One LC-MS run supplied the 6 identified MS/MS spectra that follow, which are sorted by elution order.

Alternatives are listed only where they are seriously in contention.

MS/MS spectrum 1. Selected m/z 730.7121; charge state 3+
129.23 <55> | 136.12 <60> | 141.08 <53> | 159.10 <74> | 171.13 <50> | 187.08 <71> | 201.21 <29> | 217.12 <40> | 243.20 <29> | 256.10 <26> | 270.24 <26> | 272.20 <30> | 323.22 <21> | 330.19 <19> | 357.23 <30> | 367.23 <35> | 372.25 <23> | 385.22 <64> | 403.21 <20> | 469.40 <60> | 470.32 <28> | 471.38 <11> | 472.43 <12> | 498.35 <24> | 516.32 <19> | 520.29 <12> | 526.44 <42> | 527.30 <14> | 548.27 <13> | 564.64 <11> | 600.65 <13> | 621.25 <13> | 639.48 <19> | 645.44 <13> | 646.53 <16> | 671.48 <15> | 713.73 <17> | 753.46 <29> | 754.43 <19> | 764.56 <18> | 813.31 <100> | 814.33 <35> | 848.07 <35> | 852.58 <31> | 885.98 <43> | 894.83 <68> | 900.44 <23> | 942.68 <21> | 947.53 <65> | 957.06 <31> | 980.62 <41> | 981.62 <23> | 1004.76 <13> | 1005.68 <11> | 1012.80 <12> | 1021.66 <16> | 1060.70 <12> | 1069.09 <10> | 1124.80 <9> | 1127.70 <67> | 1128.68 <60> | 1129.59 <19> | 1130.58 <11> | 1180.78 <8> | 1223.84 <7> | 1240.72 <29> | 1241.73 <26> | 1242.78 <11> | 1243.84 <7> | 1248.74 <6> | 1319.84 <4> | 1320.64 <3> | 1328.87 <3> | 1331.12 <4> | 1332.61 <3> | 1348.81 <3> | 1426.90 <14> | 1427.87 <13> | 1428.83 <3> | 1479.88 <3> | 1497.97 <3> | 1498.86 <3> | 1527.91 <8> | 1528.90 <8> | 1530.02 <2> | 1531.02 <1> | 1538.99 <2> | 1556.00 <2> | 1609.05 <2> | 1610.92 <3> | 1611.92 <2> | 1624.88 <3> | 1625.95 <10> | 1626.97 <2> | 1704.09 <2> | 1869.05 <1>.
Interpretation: ADSEYPTWLFQVNLGPPKK
Est. probability: 99%
Explained intensity: 53% | Bond coverage: 14 of 18 | Protein match: Large ribosomal subunit protein mL54 (Mrpl54, Q9CPW3) | Stretches of unproven order: A1-D2, S3-E4, P17-K19
Fragment assignments: 372.25 y3 +PKK, 469.40 y4 +P, 526.44 y5 +G, 639.48 y6 +L, 753.46 y7 +N, 852.58 y8 +V, 980.62 y9 +Q, 1127.70 y10 +F, 564.64 y10^2, 1240.72 y11 +L, 621.25 y11^2, 1426.90 y12 +W, 1527.91 y13 +T, 764.56 y13^2, 1624.88 y14 +P, 813.31 y14^2, 894.83 y15^2 +Y, 187.08 b2 +AD, 403.21 b4 +SE, 129.23 y1-H2O, 1223.84 y11-NH3, 256.10 b3-H2O, 385.22 b4-H2O, 548.27 b5-H2O, 136.12 imm(Y), 159.10 imm(W), 527.30 y5+i, 754.43 y7+i, 981.62 y9+i, 1128.68 y10+i, 1241.73 y11+i, 1427.87 y12+i, 1528.90 y13+i

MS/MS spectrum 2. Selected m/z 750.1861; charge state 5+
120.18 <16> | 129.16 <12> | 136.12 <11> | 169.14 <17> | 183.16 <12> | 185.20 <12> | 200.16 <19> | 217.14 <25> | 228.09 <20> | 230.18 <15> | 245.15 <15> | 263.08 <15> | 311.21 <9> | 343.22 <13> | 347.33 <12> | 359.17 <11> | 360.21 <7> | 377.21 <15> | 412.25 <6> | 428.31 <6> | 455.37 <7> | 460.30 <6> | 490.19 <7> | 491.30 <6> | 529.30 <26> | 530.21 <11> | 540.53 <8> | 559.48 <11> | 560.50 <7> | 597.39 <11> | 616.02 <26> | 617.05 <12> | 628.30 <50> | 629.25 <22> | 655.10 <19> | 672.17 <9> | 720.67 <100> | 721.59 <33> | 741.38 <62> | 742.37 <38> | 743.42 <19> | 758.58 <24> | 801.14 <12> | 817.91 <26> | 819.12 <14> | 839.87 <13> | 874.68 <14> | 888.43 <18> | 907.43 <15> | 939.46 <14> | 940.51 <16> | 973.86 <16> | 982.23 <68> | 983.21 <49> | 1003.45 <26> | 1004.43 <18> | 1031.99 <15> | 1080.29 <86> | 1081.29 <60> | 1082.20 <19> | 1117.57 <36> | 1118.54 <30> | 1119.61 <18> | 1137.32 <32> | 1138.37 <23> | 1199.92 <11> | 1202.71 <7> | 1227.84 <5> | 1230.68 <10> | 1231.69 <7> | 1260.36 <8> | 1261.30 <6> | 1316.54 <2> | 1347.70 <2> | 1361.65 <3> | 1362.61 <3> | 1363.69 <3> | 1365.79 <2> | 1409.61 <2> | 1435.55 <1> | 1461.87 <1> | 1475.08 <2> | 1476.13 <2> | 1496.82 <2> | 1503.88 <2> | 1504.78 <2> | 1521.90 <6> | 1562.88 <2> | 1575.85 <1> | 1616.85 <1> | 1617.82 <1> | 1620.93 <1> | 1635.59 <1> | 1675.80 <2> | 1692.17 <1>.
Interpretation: NREEVIFDNLMLNPVSQLSHAIRENTEHLAEK
Est. probability: 99%
Explained intensity: 57% | Bond coverage: 18 of 31 | Protein match: Centrosomal protein of 170 kDa protein B (Cep170b, Q80U49) | Stretches of unproven order: N1-R2, S16-Q17, S19-E27, A30-K32
Fragment assignments: 347.33 y3 +AEK, 460.30 y4 +L, 597.39 y5 +H, 817.91 y14^2, 874.68 y15^2 +L, 982.23 y17^2 +SQ, 655.10 y17^3, 1031.99 y18^2 +V, 1080.29 y19^2 +P, 720.67 y19^3, 1137.32 y20^2 +N, 758.58 y20^3, 839.87 y22^3 +ML, 136.12 b2^2 +NR, 529.30 b4 +EE, 628.30 b5 +V, 741.38 b6 +I, 888.43 b7 +F, 1003.45 b8 +D, 1117.57 b9 +N, 559.48 b9^2, 1230.68 b10 +L, 616.02 b10^2, 1361.65 b11 +M, 129.16 y1-H2O, 1363.69 y24-H2O^2, 1202.71 a10, 120.18 imm(F), 530.21 b4+i, 629.25 b5+i, 742.37 b6+i, 1004.43 b8+i, 1118.54 b9+i, 1231.69 b10+i, 1362.61 b11+i

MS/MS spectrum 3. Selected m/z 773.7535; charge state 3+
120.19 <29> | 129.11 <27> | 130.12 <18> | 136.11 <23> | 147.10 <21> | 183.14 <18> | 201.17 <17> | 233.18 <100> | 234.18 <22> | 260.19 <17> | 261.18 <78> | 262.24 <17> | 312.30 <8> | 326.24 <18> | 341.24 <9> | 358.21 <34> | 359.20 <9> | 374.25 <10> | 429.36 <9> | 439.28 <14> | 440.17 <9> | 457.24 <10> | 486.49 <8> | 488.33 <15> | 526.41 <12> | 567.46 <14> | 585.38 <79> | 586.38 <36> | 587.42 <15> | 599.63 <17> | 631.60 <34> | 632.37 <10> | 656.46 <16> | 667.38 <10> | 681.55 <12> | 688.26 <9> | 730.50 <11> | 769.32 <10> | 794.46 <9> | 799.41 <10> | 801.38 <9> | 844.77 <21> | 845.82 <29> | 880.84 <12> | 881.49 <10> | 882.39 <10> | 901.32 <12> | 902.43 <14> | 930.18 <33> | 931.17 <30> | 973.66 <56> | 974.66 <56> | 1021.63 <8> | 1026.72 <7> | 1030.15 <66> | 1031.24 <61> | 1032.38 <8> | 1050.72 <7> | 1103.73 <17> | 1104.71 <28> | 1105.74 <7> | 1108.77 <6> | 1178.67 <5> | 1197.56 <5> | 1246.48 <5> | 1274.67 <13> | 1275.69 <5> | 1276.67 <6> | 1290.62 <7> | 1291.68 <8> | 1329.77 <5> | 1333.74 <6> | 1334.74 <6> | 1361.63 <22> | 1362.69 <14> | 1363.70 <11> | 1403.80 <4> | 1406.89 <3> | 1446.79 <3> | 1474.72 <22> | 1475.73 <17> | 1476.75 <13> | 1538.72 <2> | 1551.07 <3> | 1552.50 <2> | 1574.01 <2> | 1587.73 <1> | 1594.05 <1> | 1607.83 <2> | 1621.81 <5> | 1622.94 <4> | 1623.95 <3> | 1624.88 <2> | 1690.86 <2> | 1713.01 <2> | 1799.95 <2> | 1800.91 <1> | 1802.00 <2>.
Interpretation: IFLSGITEEERQFLAPPMLK
Est. probability: 99%
Explained intensity: 46% | Bond coverage: 15 of 19 | Protein match: SH3 and multiple ankyrin repeat domains protein 2 (Shank2, Q80Z38) | Stretches of unproven order: E10-Q12, P17-M18
Fragment assignments: 147.10 y1 +K, 260.19 y2 +L, 488.33 y4 +PM, 585.38 y5 +P, 656.46 y6 +A, 769.32 y7 +L, 1329.77 y11, 1587.73 y13 +EE, 794.46 y13^2, 844.77 y14^2 +T, 1802.00 y15 +I, 901.32 y15^2, 930.18 y16^2 +G, 973.66 y17^2 +S, 1030.15 y18^2 +L, 1103.73 y19^2 +F, 261.18 b2 +IF, 374.25 b3 +L, 631.60 b6 +SGI, 1403.80 b12, 129.11 y1-H2O, 567.46 y5-H2O, 1026.72 y9-H2O, 233.18 a2, 120.19 imm(F), 586.38 y5+i

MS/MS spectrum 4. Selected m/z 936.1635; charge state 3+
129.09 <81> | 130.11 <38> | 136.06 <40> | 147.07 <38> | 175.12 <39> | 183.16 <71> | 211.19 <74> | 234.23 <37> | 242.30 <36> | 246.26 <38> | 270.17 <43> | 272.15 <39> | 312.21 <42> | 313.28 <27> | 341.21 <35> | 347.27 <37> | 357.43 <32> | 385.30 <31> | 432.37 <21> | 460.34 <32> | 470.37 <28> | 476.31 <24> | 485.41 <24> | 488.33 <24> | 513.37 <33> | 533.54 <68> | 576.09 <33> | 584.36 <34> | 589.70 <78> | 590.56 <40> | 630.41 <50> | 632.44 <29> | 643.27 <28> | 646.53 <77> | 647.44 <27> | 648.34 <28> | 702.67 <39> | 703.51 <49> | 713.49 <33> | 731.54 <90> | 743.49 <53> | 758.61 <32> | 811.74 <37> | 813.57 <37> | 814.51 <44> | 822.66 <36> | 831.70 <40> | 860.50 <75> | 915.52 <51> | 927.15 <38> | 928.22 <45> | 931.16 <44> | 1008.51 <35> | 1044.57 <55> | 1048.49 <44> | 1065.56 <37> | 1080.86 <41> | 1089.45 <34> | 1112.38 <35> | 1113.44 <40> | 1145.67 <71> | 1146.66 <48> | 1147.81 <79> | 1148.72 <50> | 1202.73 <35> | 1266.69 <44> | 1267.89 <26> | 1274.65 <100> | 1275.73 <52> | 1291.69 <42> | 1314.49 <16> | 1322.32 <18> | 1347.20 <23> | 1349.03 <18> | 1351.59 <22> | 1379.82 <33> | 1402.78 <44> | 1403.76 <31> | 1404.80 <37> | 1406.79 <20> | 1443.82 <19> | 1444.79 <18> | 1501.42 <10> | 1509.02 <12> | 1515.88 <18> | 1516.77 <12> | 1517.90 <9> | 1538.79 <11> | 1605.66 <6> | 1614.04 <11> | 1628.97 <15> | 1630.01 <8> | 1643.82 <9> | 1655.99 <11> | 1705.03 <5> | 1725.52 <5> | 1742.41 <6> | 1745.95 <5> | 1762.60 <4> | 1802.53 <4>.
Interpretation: LDFHAQDTHLILKETETALAALEAR
Est. probability: 99%
Explained intensity: 40% | Bond coverage: 17 of 24 | Protein match: Centrosomal protein of 170 kDa protein B (Cep170b, Q80U49) | Stretches of unproven order: D2-H4, Q6-H9, L22-E23
Fragment assignments: 175.12 y1 +R, 246.26 y2 +A, 488.33 y4 +LE, 630.41 y6 +AA, 743.49 y7 +L, 814.51 y8 +A, 915.52 y9 +T, 1044.57 y10 +E, 1145.67 y11 +T, 1274.65 y12 +E, 1402.78 y13 +K, 1515.88 y14 +L, 758.61 y14^2, 1628.97 y15 +I, 1112.38 y20^2, 1147.81 y21^2 +A, 1347.20 y24^2 +DFH, 513.37 b4, 584.36 b5 +A, 1065.56 b9, 533.54 b9^2, 1291.69 b11 +LI, 646.53 b11^2, 1404.80 b12 +L, 831.70 b14^2 +KE, 1089.45 b19^2, 470.37 y4-H2O, 1643.82 b14-H2O, 1745.95 b15-NH3, 1048.49 y19^2 or b9-NH3, 1146.66 y11+i, 1275.73 y12+i, 1403.76 y13+i, 1516.77 y14+i, 1630.01 y15+i

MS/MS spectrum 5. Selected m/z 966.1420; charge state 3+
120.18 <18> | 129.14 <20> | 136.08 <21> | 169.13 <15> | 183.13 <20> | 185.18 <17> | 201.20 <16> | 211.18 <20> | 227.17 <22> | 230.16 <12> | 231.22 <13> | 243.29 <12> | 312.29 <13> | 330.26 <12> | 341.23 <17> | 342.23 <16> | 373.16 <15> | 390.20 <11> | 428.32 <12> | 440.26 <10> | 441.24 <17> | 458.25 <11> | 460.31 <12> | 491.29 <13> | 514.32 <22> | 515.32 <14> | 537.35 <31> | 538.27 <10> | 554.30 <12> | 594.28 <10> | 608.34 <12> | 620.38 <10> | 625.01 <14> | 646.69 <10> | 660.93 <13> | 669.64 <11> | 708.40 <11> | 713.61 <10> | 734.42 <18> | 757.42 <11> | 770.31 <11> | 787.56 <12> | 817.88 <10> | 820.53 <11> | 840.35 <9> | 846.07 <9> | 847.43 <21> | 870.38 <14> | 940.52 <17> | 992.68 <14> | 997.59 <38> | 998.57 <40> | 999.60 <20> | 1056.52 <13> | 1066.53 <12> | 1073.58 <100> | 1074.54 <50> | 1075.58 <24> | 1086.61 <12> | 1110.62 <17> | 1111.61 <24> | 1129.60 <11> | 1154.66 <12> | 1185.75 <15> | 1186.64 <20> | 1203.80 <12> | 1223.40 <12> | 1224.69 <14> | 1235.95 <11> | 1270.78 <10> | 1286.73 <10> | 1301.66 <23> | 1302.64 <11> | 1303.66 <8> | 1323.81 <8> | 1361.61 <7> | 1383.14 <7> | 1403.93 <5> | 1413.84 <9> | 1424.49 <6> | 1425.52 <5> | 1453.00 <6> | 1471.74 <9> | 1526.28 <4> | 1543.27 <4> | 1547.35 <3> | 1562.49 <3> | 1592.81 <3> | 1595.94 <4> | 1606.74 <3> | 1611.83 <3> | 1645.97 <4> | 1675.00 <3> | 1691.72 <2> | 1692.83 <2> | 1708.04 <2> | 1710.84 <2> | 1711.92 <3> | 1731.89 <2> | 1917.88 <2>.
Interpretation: QTEVLGELSFFSSGIDIPEINEEQSK
Est. probability: 99%
Explained intensity: 40% | Bond coverage: 13 of 25 | Protein match: E3 ubiquitin-protein ligase Trim36 (Trim36, Q80WG7) | Stretches of unproven order: Q1-T2, E3-V4, L5-E7, S9-F11, G14-I15, P18-E19, E23-K26
Fragment assignments: 491.29 y4, 620.38 y5 +E, 734.42 y6 +N, 847.43 y7 +I, 1073.58 y9 +PE, 537.35 y9^2, 1186.64 y10 +I, 1301.66 y11 +D, 1471.74 y13 +GI, 1645.97 y15 +SS, 230.16 b2 +QT, 458.25 b4 +EV, 757.42 b7 +LGE, 870.38 b8 +L, 713.61 b13^2, 1595.94 b15 +GI, 1710.84 b16 +D, 1203.80 b22^2, 129.14 y1-H2O, 1056.52 y9-NH3, 1154.66 y21-H2O^2, 341.23 b3-H2O, 440.26 b4-H2O, 441.24 b4-NH3, 554.30 b5-NH3, 940.52 b9-NH3, 1086.61 b10-H2O, 120.18 imm(F), 1074.54 y9+i, 1302.64 y11+i

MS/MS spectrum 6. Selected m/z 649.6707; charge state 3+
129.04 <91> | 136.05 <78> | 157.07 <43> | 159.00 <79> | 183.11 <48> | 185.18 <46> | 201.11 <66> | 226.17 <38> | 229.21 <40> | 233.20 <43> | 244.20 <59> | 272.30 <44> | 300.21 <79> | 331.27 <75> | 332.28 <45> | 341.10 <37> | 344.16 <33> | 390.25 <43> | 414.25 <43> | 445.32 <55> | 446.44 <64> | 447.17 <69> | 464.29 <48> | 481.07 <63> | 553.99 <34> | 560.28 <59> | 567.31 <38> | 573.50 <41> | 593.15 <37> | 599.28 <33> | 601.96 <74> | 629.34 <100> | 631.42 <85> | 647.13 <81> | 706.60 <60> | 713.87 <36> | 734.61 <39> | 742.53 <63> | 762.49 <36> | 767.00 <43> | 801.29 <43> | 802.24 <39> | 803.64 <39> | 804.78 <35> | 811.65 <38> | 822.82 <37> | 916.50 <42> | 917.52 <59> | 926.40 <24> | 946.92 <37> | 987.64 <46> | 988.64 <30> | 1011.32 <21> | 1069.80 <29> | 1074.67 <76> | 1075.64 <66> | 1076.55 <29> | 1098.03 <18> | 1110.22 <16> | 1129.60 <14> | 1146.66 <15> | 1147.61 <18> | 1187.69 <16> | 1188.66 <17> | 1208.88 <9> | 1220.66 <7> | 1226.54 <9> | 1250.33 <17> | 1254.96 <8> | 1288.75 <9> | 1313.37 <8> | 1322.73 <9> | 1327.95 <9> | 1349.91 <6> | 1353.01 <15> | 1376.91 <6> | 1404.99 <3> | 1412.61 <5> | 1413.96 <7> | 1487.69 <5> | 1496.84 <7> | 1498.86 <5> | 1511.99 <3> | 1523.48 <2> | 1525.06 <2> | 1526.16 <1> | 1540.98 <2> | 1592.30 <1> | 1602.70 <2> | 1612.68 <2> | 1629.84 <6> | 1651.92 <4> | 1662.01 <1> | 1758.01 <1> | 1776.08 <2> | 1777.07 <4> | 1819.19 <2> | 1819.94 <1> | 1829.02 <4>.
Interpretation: PSDFISLLSADLDLESPK
Est. probability: 99%
Explained intensity: 31% | Bond coverage: 13 of 17 | Protein match: Nuclear factor of activated T-cells 5 (Nfat5, Q9WV30) | Stretches of unproven order: P1-S2, S6-L7, L12-D13, P17-K18
Fragment assignments: 244.20 y2 +PK, 331.27 y3 +S, 573.50 y5 +LE, 801.29 y7 +LD, 916.50 y8 +D, 987.64 y9 +A, 1074.67 y10 +S, 1187.69 y11 +L, 185.18 b2 +PS, 300.21 b3 +D, 447.17 b4 +F, 560.28 b5 +I, 481.07 b9^2, 1146.66 b11 +AD, 1487.69 b14 +LDL, 226.17 y2-H2O, 1629.84 y15-H2O, 629.34 b6-H2O, 157.07 a2, 272.30 a3, 988.64 y9+i

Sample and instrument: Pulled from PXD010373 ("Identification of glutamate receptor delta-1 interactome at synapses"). Organism: Mus musculus. The sample: strain: Swiss; material: brain synaptic membrane fraction; time: postnatal day 15; extract: immunoprecipitation, on-bead tryptic digest. Protease used: trypsin. Spectra were recorded on Orbitrap Fusion Lumos using HCD fragmentation. Expect fragment mass errors of up to 0.5 m/z.